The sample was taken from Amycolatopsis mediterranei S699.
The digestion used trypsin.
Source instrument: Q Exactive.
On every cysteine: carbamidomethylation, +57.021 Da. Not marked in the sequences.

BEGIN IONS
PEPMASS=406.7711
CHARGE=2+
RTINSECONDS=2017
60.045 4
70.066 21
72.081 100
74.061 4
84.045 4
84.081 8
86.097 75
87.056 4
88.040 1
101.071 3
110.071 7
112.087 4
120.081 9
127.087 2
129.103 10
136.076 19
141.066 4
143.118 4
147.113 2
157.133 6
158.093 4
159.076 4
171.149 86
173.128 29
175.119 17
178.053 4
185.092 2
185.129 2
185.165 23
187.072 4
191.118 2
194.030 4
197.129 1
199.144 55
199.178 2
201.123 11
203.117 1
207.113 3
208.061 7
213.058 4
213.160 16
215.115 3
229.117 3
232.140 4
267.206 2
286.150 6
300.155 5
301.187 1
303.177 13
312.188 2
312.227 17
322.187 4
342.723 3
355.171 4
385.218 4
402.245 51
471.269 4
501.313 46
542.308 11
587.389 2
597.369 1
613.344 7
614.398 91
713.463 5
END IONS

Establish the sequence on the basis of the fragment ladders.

Precursor: m/z 406.7711; charge: 2+; neutral mass: 811.528 Da.

y ladder from the C-terminus, baseline water + proton = 19.018:
y1 175.119: +156.101 = R
y2 232.140: +57.021 = G
y3 303.177: +71.037 = A
y4 402.245: +99.068 = V
y5 501.313: +99.068 = V
y6 614.398: +113.085 = L/I
y7 713.463: +99.065 = V
What remains between the final y ion and the whole peptide (MH+)? 99.07 = V

b ladder as read from the N-terminus, with a proton (1.007) as the base:
b2 199.144: +198.137 = a gap consistent with V + V
b3 312.227: +113.083 = L/I

The matched sequence, VVLVVAGR, has a theoretical mass of 811.528 Da. Telling L from I takes more than these masses.

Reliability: confident, 99%
Assigned peaks: 72.081 V immonium; 86.097 L/I immonium; 112.087 R-NH3 immonium; 158.093 y1-NH3; 171.149 a2; 175.119 y1; 185.165 internal-VL-CO; 199.144 b2; 213.160 internal-VL; 215.115 y2-NH3; 232.140 y2; 286.150 y3-NH3; 303.177 y3; 312.227 b3; 385.218 y4-NH3; 402.245 y4; 501.313 y5; 597.369 y6-NH3; 614.398 y6; 713.463 y7